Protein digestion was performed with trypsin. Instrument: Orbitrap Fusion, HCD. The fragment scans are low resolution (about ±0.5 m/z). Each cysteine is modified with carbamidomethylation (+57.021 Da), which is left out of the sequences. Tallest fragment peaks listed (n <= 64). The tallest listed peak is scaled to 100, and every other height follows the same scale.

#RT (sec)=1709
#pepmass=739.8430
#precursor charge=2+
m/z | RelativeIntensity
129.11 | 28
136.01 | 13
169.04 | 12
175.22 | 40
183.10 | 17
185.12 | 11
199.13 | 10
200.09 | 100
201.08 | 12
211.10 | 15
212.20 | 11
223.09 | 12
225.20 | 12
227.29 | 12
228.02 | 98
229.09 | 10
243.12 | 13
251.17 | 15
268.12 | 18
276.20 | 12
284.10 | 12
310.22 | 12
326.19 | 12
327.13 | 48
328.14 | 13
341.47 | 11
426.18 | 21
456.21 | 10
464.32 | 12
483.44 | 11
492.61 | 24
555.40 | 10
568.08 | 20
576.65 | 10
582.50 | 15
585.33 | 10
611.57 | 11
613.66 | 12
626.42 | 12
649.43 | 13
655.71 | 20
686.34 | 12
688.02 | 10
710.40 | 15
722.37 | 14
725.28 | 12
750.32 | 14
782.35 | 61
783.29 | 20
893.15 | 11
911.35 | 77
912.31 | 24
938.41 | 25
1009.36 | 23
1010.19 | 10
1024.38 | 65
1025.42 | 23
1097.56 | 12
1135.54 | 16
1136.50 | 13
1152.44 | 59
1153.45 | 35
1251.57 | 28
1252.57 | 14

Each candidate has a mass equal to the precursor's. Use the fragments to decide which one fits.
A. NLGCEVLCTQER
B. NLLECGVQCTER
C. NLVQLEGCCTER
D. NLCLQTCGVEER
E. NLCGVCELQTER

NLVQLEGCCTER, labeled C. b and y ions with a match: 4 for A, 6 for B, 13 for C, 5 for D and 4 for E.

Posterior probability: 0.99
Fragment ions:
175.22	y1
200.09	a2
211.10	b2-NH3
228.02	b2
310.22	b3-NH3
327.13	b3
456.21	y7++
626.42	y10++
725.28	y5
782.35	y6
783.29	y6 isotope
911.35	y7
912.31	y7 isotope
1024.38	y8
1025.42	y8 isotope
1152.44	y9
1153.45	y9 isotope
1251.57	y10
1252.57	y10 isotope